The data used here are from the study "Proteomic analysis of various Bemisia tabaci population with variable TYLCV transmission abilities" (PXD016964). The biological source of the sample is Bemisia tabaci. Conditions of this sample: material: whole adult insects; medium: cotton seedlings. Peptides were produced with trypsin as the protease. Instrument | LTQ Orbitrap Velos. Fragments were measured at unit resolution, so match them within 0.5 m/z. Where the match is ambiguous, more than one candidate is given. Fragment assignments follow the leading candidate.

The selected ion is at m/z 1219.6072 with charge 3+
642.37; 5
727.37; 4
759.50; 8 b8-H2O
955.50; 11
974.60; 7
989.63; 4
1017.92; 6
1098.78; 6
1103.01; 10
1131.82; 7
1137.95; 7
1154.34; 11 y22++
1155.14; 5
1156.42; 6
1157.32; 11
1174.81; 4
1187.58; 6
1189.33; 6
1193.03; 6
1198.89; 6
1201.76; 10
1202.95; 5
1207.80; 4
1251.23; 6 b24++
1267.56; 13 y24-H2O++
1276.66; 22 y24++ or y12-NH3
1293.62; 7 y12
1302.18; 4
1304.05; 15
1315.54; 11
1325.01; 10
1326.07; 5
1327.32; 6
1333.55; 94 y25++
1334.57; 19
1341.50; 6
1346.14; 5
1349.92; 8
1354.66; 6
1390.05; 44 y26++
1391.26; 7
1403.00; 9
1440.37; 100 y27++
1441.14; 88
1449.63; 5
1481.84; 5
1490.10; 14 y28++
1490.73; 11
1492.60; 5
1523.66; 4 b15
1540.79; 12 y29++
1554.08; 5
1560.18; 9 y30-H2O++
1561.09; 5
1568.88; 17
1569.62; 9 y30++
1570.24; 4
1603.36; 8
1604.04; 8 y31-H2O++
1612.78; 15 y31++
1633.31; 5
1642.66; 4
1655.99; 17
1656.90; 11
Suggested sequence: VFVSSGTVTINEDSSVQ[Deamidated]VLAEEAHPVENLDLSAAK [about even] or VFVSSGTVTINEDSSVQVLAEEAHPVEN[Deamidated]LDLSAAK [less likely]